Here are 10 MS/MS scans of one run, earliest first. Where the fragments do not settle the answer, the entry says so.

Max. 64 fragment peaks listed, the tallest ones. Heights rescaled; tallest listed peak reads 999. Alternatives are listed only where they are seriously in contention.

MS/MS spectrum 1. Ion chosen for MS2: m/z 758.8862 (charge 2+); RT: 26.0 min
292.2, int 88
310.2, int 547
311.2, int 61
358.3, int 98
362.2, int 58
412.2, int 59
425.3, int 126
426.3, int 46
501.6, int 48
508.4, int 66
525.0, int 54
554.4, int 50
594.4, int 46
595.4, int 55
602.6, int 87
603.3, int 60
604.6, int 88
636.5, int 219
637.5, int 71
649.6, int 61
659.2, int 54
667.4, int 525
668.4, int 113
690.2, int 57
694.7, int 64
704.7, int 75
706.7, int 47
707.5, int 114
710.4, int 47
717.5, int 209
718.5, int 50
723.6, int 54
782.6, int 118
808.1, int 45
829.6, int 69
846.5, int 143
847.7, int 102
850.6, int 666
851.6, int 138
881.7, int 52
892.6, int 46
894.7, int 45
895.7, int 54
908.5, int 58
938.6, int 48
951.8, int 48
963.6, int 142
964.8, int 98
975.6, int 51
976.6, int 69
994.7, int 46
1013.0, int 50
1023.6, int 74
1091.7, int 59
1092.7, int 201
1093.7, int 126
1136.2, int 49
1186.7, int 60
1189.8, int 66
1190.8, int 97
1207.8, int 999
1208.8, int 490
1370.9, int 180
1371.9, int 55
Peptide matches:
  [Carbamidomethyl]-ALEHKVDLEDYK (low, 45%)
  ALEH[Carbamidomethyl]KVDLEDYK (very low, 20%)
  ALEHK[Carbamidomethyl]VDLEDYK (very low, 5%)
  anything else (very low, 30%)
Fragment ions, taking the likeliest candidate: 1207.8 = b_10+, 850.6 = b_7+, 310.2 = y_2+, 667.4 = y_5+, 1208.8 = b_10+ iso1, 636.5 = b_5+, 717.5 = b_6-H2O+, 1092.7 = b_9+, 1370.9 = b_11+ or y_11-H2O+, 963.6 = b_8+, 851.6 = b_7+ iso1, 425.3 = y_3+, 1093.7 = b_9+ iso1, 782.6 = y_6+, 707.5 = a_6+, 668.4 = y_5+ iso1, 964.8 = b_8+ iso1, 1190.8 = b_10-NH3+, 292.2 = y_2-H2O+, 604.6 = b_10++, 637.5 = b_5+ iso1, 508.4 = b_4+, 1189.8 = b_10-H2O+, 881.7 = y_7+, 554.4 = y_4+, 426.3 = y_3+ iso1

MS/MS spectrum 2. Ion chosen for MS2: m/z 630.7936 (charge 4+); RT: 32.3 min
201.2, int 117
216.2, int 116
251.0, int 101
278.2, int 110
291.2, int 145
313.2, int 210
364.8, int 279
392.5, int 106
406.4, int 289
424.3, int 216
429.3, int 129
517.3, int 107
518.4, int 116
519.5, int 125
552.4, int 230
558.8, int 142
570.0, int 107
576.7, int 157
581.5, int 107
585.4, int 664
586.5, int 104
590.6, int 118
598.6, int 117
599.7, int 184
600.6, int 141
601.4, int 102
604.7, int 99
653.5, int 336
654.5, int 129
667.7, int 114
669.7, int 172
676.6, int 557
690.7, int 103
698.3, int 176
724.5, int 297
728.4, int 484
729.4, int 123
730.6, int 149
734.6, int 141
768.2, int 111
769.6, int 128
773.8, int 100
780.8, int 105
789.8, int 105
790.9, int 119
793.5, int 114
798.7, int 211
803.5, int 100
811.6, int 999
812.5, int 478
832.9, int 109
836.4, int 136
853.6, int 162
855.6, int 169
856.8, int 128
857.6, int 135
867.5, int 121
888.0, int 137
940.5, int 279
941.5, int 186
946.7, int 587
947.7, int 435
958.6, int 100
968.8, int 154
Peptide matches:
  ISYNPDEPSKPSNIESATKNYK + a calcium ion in place of two protons (+37.947 Da) (site open) (high, 90%)
Fragment ions: 811.6 = y_7+, 585.4 = b_10++, 676.6 = y_12++, 728.4 = b_6+, 812.5 = y_7+ iso1, 653.5 = y_5+, 724.5 = y_6+, 940.5 = y_8+, 552.4 = y_4+, 424.3 = y_3+, 941.5 = y_8+ iso1, 855.6 = b_15++, 734.6 = b_13++, 654.5 = y_5+ iso1, 729.4 = b_6+ iso1, 790.9 = b_14++, 201.2 = b_2+, 793.5 = y_7-H2O+

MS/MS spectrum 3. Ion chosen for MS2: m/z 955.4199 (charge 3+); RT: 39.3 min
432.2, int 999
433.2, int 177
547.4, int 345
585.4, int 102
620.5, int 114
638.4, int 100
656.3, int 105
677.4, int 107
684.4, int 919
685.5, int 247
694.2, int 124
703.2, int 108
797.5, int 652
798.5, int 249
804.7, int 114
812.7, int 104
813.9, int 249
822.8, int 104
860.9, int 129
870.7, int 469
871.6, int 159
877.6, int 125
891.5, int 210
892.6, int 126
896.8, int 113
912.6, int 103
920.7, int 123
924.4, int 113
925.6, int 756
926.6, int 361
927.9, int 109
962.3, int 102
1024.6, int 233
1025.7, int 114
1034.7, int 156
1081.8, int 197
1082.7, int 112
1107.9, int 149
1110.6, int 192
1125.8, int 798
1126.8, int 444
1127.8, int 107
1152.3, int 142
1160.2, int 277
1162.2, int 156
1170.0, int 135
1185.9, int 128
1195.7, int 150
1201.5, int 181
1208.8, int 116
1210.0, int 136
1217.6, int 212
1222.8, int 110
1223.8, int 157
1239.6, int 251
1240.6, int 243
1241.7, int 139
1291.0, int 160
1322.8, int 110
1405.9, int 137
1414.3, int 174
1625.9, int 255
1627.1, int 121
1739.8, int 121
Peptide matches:
  VGQLEEQC[Carbamidomethyl]QEPC[Carbamidomethyl]QDTVKIHDVTGR with a calcium ion in place of two protons (+37.947 Da); the site is not settled (high, 90%)
Fragment ions: 432.2 = y_4+, 684.4 = y_6+, 1125.8 = y_10+, 925.6 = y_8+, 797.5 = y_7+, 870.7 = b_14++, 1126.8 = y_10+ iso1, 926.6 = y_8+ iso1, 547.4 = y_5+, 1625.9 = y_14+, 1239.6 = b_10+, 813.9 = y_14++, 798.5 = y_7+ iso1, 685.5 = y_6+ iso1, 1240.6 = b_10+ iso1, 1024.6 = y_9+, 1110.6 = b_9+, 433.2 = y_4+ iso1, 1291.0 = y_21++, 1223.8 = y_11-NH3+, 1034.7 = b_17++, 1170.0 = y_19++, 1627.1 = y_14+ iso1, 1739.8 = b_14+, 1025.7 = y_9+ iso1, 1222.8 = y_11-H2O+, 677.4 = b_6-NH3+

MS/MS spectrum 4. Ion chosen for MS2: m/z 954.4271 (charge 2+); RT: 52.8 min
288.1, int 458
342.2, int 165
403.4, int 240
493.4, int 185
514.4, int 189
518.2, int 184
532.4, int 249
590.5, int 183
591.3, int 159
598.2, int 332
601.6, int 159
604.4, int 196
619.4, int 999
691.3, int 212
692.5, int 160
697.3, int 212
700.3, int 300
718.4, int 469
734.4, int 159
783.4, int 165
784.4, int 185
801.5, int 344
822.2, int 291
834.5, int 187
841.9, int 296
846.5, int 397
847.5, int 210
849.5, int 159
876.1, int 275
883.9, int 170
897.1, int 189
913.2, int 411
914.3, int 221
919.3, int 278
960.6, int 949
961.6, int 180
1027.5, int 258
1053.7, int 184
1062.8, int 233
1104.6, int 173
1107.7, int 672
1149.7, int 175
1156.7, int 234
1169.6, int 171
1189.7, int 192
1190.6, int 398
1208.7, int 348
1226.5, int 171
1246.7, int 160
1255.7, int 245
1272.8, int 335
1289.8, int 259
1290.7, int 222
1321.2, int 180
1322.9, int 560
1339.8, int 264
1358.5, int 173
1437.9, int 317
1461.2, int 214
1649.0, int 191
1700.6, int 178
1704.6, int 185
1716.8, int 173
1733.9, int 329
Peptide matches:
  [Carbamidomethyl]-ANNNDNTFNQVSEDLR (low, 55%)
  ANNND[Carbamidomethyl]NTFNQVSEDLR (very low, 5%)
  anything else (low, 40%)
Fragment ions, taking the likeliest candidate: 619.4 = y_5+, 960.6 = y_8+, 1107.7 = y_9+, 1322.9 = y_11+, 718.4 = y_6+, 288.1 = y_2+, 1190.6 = b_10+, 846.5 = y_7+, 1208.7 = y_10+, 801.5 = b_7+, 1733.9 = b_15+, 1437.9 = y_12+, 700.3 = b_6+, 532.4 = y_4+, 403.4 = y_3+, 847.5 = y_7+ iso1, 514.4 = y_4-H2O+, 784.4 = b_7-NH3+, 961.6 = y_8+ iso1, 1716.8 = b_15-NH3+, 783.4 = b_7-H2O+

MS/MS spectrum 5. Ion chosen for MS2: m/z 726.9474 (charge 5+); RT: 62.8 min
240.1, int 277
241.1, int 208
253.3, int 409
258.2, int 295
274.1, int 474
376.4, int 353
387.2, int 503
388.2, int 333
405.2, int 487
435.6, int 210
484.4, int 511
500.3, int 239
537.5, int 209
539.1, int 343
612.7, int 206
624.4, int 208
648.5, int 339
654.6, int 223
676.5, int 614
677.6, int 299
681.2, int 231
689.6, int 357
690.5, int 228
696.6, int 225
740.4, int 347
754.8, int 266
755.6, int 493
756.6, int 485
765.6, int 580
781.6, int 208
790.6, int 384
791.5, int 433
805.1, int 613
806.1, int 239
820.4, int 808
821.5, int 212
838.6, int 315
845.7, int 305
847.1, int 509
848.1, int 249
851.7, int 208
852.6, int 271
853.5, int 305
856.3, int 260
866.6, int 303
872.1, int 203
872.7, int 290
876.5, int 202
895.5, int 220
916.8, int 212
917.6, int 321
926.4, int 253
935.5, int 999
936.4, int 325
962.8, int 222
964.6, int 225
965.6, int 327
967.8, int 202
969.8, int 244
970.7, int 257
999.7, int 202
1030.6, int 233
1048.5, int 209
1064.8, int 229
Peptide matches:
  LRVDKNSWQEGDTYAC[Carbamidomethyl]VVMHEALHNHYTQK via the M+1 peak (moderate, 80%)
  anything else (very low, 20%)
Fragment ions: 676.5 = y_5+, 765.6 = b_13++, 484.4 = b_4+, 847.1 = b_14++, 790.6 = y_6+, 689.6 = y_11++, 376.4 = y_3+, 677.6 = y_5+ iso1, 258.2 = y_2-NH3+, 969.8 = y_16++, 500.3 = b_8++, 962.8 = b_16++, 612.7 = b_5+, 999.7 = b_8+

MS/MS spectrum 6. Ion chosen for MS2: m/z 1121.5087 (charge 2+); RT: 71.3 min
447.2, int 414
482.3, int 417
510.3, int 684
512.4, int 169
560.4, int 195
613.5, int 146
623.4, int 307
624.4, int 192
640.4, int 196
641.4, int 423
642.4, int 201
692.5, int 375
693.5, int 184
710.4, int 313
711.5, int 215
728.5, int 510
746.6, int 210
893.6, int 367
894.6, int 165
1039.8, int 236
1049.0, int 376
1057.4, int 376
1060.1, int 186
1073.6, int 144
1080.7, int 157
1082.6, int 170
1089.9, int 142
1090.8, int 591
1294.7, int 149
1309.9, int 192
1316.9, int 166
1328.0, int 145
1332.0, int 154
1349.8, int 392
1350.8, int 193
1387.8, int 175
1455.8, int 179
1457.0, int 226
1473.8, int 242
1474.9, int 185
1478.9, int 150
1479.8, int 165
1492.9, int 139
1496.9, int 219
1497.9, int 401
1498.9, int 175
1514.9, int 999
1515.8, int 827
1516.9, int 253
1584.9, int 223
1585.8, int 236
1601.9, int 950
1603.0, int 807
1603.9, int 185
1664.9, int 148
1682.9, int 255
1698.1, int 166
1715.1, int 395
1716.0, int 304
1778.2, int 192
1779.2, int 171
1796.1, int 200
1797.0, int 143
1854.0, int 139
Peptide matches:
  EGFGHLSPTGNTEFWLGNEK plus a sodium ion in place of a proton (+21.982 Da), site not determined (low, 40%)
  anything else (low, 60%)
Fragment ions: 1514.9 = y_13+, 1601.9 = y_14+, 1515.8 = y_13+ iso1, 1603.0 = y_14+ iso1, 510.3 = b_5-H2O+, 728.5 = b_7+, 641.4 = b_6+, 447.2 = y_4+, 1715.1 = y_15+, 1349.8 = b_13+, 1057.4 = y_19++, 893.6 = y_7+, 710.4 = b_7-H2O+, 623.4 = b_6-H2O+, 1716.0 = y_15+ iso1, 1682.9 = b_15+, 1585.8 = y_14-NH3+ iso1, 1584.9 = y_14-NH3+, 746.6 = y_6+, 642.4 = b_6+ iso1, 1796.1 = b_16+, 560.4 = y_5+, 1350.8 = b_13+ iso1, 1316.9 = y_11+, 894.6 = y_7+ iso1, 1479.8 = b_14-NH3+, 1664.9 = b_15-H2O+, 613.5 = a_6+, 1797.0 = b_16+ iso1

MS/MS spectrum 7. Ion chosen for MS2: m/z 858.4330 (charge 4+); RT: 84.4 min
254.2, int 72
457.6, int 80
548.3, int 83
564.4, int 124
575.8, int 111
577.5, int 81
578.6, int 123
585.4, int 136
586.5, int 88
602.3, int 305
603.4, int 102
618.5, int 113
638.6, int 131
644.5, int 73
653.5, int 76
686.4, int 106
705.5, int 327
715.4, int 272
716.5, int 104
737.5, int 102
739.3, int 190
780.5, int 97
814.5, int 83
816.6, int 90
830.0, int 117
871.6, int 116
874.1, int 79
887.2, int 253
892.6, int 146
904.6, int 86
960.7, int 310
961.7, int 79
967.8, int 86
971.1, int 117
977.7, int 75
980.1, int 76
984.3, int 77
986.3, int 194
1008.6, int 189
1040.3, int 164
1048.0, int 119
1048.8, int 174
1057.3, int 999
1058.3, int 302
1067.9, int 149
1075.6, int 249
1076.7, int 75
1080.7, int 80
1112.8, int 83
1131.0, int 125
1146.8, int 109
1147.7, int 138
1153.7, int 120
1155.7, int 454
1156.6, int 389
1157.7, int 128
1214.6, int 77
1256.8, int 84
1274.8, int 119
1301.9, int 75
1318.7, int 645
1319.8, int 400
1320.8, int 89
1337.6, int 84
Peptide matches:
  ATVVC[Carbamidomethyl]LINDFYPGSVNVVWKADGSTINQNVK and a sodium ion in place of a proton (+21.982 Da), position not fixed by the fragments (high, 90%)
Fragment ions: 1057.3 = y_20++, 1318.7 = b_11+, 1155.7 = b_10+, 1319.8 = b_11+ iso1, 1156.6 = b_10+ iso1, 705.5 = y_20+++, 960.7 = y_9+, 602.3 = y_5+, 715.4 = y_6+, 887.2 = y_16++ or b_16++, 1075.6 = y_10+, 986.3 = b_18++, 1008.6 = b_9+ or y_19++, 585.4 = y_5-NH3+, 578.6 = b_10++, 1274.8 = y_12+, 830.0 = y_15++ or b_15++, 871.6 = b_8+, 1146.8 = y_11+, 716.5 = y_6+ iso1, 603.4 = y_5+ iso1, 780.5 = y_14++ or b_14++, 816.6 = y_7+, 967.8 = y_26+++, 1256.8 = y_12-H2O+, 961.7 = y_9+ iso1, 980.1 = y_18++, 1076.7 = y_10+ iso1, 644.5 = b_6+, 254.2 = b_3-H2O+

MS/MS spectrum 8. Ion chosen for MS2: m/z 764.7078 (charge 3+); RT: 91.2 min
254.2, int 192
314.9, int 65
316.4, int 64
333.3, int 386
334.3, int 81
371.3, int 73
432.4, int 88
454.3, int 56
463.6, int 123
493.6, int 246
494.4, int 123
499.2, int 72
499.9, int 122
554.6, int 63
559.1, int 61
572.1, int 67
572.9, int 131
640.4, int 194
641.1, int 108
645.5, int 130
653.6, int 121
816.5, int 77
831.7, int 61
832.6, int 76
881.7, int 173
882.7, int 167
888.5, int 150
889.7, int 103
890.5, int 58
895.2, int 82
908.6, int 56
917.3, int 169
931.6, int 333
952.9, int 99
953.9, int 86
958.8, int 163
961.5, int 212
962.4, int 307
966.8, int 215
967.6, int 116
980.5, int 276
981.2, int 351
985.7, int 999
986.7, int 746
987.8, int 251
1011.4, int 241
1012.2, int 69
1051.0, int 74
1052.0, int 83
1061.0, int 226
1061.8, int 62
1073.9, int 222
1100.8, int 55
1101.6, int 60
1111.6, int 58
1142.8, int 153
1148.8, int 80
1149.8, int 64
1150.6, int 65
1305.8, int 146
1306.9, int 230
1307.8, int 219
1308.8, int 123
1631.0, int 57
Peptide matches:
  ATVVC[Carbamidomethyl]LISDFYPGSVNVVWK with a potassium ion in place of a proton (+37.956 Da); the site is not settled (high, 90%)
Fragment ions: 985.7 = y_9+, 986.7 = y_9+ iso1, 333.3 = y_2+, 493.6 = y_9++, 1011.4 = y_17++, 1061.0 = y_18++, 1073.9 = b_19++, 961.5 = y_16++, 254.2 = b_3-H2O+, 881.7 = y_15++ or b_16++, 888.5 = y_8+, 572.9 = b_10++, 645.5 = y_5+, 889.7 = y_8+ iso1, 432.4 = y_3+, 1148.8 = y_10+, 371.3 = b_4+, 1149.8 = y_10+ iso1, 316.4 = y_2-NH3+, 831.7 = y_7+

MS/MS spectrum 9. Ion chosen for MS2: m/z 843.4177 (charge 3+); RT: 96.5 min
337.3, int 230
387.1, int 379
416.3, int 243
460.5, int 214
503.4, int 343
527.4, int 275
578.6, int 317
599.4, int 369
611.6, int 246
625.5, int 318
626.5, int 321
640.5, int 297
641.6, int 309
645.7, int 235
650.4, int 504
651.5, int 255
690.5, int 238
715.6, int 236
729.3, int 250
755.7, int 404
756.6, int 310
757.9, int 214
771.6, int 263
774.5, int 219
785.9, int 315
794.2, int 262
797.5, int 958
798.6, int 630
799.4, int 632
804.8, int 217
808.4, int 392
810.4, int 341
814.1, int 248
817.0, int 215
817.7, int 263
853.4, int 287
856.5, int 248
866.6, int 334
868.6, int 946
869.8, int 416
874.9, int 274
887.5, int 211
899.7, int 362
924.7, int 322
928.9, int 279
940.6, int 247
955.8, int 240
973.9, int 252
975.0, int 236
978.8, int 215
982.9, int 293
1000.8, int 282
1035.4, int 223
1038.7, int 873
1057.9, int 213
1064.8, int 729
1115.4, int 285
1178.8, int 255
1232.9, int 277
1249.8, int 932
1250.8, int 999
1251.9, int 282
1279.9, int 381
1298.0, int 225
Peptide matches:
  GIETGAEDLEILPNGLAFFSAGLR and a potassium ion in place of a proton (+37.956 Da), position not fixed by the fragments (low, 40%)
  anything else (low, 60%)
Fragment ions: 797.5 = y_7+, 868.6 = y_8+, 1249.8 = y_12+, 1038.7 = y_10+, 1064.8 = y_20++, 798.6 = y_7+ iso1, 650.4 = y_6+, 869.8 = y_8+ iso1, 503.4 = y_5+, 866.6 = b_17++, 625.5 = y_12++, 640.5 = b_12++ or b_7-H2O+, 1115.4 = y_21++, 1000.8 = y_18++, 651.5 = y_6+ iso1, 416.3 = y_4+, 774.5 = b_15++

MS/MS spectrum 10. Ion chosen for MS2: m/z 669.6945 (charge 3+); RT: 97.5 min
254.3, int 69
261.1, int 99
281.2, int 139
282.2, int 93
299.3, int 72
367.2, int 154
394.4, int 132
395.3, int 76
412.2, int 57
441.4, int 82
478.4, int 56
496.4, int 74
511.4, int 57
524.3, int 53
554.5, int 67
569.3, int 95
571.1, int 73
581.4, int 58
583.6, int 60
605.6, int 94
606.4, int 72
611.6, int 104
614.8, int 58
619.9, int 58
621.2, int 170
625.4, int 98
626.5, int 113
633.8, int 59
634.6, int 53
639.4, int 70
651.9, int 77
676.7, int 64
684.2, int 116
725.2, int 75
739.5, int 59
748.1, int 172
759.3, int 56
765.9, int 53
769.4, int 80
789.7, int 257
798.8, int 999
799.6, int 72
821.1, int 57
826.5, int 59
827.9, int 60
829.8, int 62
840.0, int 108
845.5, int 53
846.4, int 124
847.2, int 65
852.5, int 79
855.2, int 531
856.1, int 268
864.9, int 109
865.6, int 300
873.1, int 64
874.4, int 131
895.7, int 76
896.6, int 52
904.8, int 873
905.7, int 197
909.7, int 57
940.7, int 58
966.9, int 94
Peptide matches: no reliable match

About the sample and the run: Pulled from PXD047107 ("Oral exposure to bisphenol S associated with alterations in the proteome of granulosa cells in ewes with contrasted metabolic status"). Species of origin: Ovis aries. The study examines how chronic oral bisphenol S exposure (0 or 50 µg/kg/day) affects the granulosa cell proteome of ewes on restricted or well-fed diets, in a 2x2 design with 4 pooled biological replicates per group. Recorded for this sample: strain: Ile-de-France; material: granulosa cells from preovulatory follicles; fraction: gel band 3. Enzyme used for proteolysis: trypsin. Run on LTQ Orbitrap Velos. Fragment m/z values are accurate only to about 0.5.